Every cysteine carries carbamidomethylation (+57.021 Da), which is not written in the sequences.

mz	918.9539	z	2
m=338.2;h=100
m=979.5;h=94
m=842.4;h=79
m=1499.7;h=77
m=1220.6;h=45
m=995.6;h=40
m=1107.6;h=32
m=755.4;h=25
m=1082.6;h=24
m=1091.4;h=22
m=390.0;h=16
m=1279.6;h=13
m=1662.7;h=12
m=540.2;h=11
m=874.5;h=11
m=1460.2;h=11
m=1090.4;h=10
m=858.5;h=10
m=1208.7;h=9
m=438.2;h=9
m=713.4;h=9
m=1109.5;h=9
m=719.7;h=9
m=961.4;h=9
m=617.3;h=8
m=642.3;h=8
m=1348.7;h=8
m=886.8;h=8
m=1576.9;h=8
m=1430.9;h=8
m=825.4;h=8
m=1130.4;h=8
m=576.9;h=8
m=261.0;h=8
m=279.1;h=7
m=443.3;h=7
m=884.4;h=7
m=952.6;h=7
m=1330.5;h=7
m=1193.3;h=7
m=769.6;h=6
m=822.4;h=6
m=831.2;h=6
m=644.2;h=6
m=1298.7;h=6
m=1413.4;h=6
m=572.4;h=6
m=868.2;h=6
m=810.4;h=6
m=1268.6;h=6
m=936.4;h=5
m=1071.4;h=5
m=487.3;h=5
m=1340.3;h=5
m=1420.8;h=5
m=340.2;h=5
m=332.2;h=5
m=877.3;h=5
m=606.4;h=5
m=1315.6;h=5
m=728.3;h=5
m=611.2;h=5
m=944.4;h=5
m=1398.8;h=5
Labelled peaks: 338.2: y2, 979.5: y9, 842.4: y8, 1499.7: b14, 1220.6: y11, 995.6: b8, 1107.6: y10, 755.4: y7, 1082.6: b9, 390.0: b3, 1279.6: b12-H2O, 1662.7: b15, 540.2: y4, 1090.4: y10-NH3, 858.5: b7, 1208.7: b11-H2O, 713.4: b6-NH3, 961.4: y9-H2O, 617.3: b5, 1348.7: y12, 1576.9: y14, 825.4: y8-NH3, 261.0: b2, 1330.5: y12-H2O, 611.2: y5
Candidate peptides:
1. LFEVQLQHSGSASDYR (99%)
Modified residues: none | Formula: C80H121N23O27 | Precursor error: +7.1 ppm | Explained intensity: 71% | Bonds covered: 12 of 15 | Precursor neutral mass: 1835.893 Da | Residues whose order the peaks leave open: L1-F2, G10-S11, S13-D14

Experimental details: In terms of species, the sample is from Leishmania donovani. Recorded for this sample: strain: HU3; material: promastigote cells; time: mid-logarithmic growth phase; medium: RPMI with 10% fetal bovine serum and hemin. Proteins were cut into peptides with trypsin. Instrument used: LTQ Orbitrap Velos. MS2 resolution: low (0.5 m/z tolerance).